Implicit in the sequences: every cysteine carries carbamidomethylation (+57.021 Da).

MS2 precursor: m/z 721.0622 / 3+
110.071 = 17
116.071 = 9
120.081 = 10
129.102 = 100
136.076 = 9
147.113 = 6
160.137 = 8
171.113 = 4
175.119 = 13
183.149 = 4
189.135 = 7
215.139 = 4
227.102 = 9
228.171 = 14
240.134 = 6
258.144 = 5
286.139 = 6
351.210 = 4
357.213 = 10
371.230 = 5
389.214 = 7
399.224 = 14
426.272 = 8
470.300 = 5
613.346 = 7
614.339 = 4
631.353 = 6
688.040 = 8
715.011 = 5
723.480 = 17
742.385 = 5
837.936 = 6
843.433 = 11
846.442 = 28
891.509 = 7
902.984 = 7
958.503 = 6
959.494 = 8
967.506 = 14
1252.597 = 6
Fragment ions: immonium F (120.08) | y1-H2O (129.10) | y1 (147.11) | b2 (228.17) | y2-NH3 (258.14) | b3 (357.21) | internal KEL (371.23) | y3 (389.21) | b4 (470.30) | y5 (631.35) | y17+++ (688.04) | y14-NH3++ (837.94) | y14++ (846.44) | y7 (891.51) | y15++ (902.98) | y16-H2O++ (958.50) | y16++ (967.51) | y10 (1252.60)
Best candidate: VKELPTLKDMDFLNKNQK (90%)
Formula: C96H161N25O29S
Calculated monoisotopic mass: 2160.1613 Da
Precursor mass error: +1.6 ppm
Intensity explained: 58%
Protein match: Phosphatidylinositol 5-phosphate 4-kinase type-2 gamma (PIP4K2C, Q8TBX8)
Organism: Homo sapiens
Measured neutral mass: 2160.165 Da
Residues whose order the peaks leave open: P5-K8, D9-D11, F12-L13, N14-K15, N16-Q17

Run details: Sample organism: Homo sapiens. Enzymatic digestion was performed using trypsin. Dissociation method: HCD.